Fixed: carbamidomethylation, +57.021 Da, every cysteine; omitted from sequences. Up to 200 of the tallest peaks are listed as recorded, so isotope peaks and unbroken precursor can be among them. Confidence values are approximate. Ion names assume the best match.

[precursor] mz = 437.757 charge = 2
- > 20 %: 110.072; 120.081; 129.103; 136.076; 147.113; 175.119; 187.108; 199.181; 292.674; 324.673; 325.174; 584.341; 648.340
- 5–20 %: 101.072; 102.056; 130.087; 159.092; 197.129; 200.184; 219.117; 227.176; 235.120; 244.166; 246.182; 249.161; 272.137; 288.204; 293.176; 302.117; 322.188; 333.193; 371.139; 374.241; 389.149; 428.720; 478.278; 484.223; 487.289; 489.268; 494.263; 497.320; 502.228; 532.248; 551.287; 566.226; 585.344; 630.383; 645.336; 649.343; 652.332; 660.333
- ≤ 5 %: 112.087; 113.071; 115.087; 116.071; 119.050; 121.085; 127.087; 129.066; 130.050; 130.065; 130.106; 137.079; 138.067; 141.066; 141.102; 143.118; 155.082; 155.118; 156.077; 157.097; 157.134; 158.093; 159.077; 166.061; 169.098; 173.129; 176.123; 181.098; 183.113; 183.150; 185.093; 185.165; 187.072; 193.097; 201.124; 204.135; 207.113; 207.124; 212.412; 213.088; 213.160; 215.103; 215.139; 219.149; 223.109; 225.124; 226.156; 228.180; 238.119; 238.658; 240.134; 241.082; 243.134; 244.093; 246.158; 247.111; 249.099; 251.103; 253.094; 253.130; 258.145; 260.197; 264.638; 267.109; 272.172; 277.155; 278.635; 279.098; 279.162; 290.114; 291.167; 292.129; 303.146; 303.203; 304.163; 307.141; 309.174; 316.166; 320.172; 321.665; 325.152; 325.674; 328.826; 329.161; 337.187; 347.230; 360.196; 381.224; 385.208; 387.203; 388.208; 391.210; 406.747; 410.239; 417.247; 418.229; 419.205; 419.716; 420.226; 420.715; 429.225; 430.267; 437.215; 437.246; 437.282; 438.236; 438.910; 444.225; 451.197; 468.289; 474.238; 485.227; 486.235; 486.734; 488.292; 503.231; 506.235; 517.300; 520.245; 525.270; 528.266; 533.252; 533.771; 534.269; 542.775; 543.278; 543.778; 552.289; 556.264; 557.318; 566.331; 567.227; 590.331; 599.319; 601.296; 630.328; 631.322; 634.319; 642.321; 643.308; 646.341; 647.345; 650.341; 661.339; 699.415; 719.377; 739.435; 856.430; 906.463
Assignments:
147.113	y(1)+
260.197	y(2)+
347.230	y(3)+
494.263	y(4)+
551.287	y(5)+
648.340	y(6)+
324.673	y(6)++
227.176	b(2)+
129.103	y(1)-H2O+
130.087	y(1)-NH3+
430.267	y(4)-CH4SO+
487.289	y(5)-CH4SO+
584.341	y(6)-CH4SO+
630.328	y(6)-H2O+
292.674	y(6)-CH4SO++
199.181	a(2)+
302.117	int PGM[Oxidation]
389.149	int PGM[Oxidation]S
200.184	a(2)+ isotope
228.180	b(2)+ isotope
293.176	y(6)-CH4SO++ isotope
325.174	y(6)++ isotope
325.674	y(6)++ 2nd isotope
488.292	y(5)-CH4SO+ isotope
552.289	y(5)+ isotope
585.344	y(6)-CH4SO+ isotope
649.343	y(6)+ isotope
650.341	y(6)+ 2nd isotope
Best match: LIPGM[Oxidation]SIK
Assignment confidence: 0.99
Mods: oxidation on M5; Chemical formula: C39H71N9O11S; Cleavages seen: 6 of 7; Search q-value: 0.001; Source protein: Guanylate-binding protein 7 (Gbp7, Q91Z40); Observed mass: 873.499 Da; Stretches of unproven order: none

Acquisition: The sample is from Mus musculus. The sample: strain: T. gondii ME49 expressing GFP and luciferase; material: bone marrow-derived dendritic cells; treatment: Toxoplasma gondii infection; time: 2 h post-infection. Protease: trypsin. How were the spectra acquired? On Q Exactive HF, using HCD.